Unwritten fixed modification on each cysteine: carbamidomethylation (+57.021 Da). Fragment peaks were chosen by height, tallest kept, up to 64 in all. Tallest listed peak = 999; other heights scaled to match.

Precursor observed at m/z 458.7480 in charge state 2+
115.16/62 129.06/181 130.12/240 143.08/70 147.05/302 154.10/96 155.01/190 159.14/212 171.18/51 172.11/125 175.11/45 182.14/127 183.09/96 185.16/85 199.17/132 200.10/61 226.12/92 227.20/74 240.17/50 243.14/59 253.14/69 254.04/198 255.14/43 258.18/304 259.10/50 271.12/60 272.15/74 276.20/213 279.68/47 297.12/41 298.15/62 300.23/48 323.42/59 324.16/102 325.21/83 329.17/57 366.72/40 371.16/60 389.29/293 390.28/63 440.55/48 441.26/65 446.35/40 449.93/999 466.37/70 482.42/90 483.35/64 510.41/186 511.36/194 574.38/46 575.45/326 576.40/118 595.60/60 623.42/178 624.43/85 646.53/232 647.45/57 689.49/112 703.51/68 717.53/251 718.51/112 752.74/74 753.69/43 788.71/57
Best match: QAAAWLEK
How sure: 99%
Chemical formula: C42H65N11O12
Monoisotopic mass: 915.4814 Da
Backbone bonds with an ion: 6 of 7
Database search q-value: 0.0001
Protein match: Argininosuccinate lyase (argH, A9W714)
Position in protein: 450-457
Protein's organism: Methylorubrum extorquens
Neutral mass: 915.481 Da
Fragment annotation:
129.06 y1-H2O
130.12 y1-NH3
147.05 y1
159.14 Imm-W
172.11 a2
182.14 b2-H2O
243.14 a3
253.14 b3-H2O
254.04 b3-NH3
258.18 y2-H2O
271.12 b3
276.20 y2
324.16 b4-H2O or y5^2
389.29 y3
390.28 y3 M+1
449.93 parent-H2O^2
510.41 b5-H2O
511.36 b5-NH3
575.45 y4
576.40 y4 M+1
623.42 b6-H2O
646.53 y5
647.45 y5 M+1
717.53 y6
718.51 y6 M+1

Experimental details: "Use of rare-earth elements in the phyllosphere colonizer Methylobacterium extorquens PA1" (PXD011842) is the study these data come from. In terms of species, the sample is from Methylorubrum extorquens PA1. The sample: strain: PA1; material: bacterial cells. Digestion of the proteins employed trypsin. The instrument was Orbitrap Fusion, and the fragmentation method was HCD. Fragment m/z values are accurate only to about 0.5.